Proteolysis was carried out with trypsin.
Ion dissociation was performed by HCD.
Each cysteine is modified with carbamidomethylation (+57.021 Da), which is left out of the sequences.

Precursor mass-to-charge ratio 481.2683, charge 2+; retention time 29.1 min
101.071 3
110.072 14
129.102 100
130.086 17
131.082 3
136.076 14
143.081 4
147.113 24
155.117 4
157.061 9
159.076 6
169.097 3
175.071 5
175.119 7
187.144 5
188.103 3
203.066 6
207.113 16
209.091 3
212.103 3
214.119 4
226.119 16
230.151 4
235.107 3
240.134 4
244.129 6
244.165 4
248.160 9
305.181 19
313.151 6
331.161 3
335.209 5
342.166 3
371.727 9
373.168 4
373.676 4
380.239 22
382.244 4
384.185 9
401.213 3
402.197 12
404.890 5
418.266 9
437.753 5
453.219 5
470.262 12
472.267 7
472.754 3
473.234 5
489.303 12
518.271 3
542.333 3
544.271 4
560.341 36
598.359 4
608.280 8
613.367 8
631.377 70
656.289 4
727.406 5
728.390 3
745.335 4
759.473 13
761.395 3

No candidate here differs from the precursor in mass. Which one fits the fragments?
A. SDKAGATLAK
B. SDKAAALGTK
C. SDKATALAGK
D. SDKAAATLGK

Answer: B

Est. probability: 0.99
Ions assigned: y1 147.11 | y2 248.16 | y3 305.18 | y4 418.27 | y5 489.30 | y6 560.34 | y7 631.38 | y8 759.47 | y8(2+) 380.24 | y9(2+) 437.75 | b2 203.07 | b3 331.16 | b4 402.20 | b5 473.23 | b6 544.27 | y1-H2O 129.10 | y1-NH3 130.09 | y2-H2O 230.15 | y6-H2O 542.33 | y7-H2O 613.37 | y8-NH3(2+) 371.73 | b3-H2O 313.15 | b4-H2O 384.19 | a2 175.07 | precursor-H2O(2+) 472.27 | precursor-NH3(2+) 472.75 | internal-GT-CO 131.08 | internal-AA 143.08 | internal-GT 159.08 | internal-AAA 214.12 | internal-DK 244.13